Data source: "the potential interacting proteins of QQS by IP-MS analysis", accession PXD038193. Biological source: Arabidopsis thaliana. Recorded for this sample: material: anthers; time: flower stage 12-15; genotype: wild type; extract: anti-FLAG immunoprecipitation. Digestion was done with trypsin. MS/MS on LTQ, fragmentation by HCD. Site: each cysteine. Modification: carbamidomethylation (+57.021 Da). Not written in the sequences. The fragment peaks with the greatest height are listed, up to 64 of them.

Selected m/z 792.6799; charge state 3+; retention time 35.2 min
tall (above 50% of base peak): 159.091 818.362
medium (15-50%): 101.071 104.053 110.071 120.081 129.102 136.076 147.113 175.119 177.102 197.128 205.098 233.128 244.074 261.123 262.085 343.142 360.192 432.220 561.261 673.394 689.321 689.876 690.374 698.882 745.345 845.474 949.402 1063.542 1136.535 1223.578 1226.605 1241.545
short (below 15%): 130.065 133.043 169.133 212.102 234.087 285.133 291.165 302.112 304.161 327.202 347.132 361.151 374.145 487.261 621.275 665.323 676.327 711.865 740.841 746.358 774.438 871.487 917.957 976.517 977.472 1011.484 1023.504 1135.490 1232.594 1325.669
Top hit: IGEVHEGTATMDWMEQEQER
Confidence in the match: very likely
Modifications: none; Monoisotopic mass: 2375.0158 Da; Precursor mass error: +0.9 ppm; Neutral mass: 2375.018 Da; Order not shown by the fragments: I1-E6, G7-D12
Ion assignments:
| m/z | ion |
|---|---|
| 101.071 | imm(Q) |
| 104.053 | imm(M) |
| 110.071 | imm(H) |
| 159.091 | imm(W) |
| 175.119 | y1 |
| 304.161 | y2 |
| 432.220 | y3 |
| 561.261 | y4 |
| 621.275 | b12²⁺ |
| 665.323 | b6 |
| 689.321 | y5 |
| 818.362 | y6 |
| 949.402 | y7 |
| 977.472 | b10-H2O |
| 1135.490 | y8 |
| 1241.545 | b12 |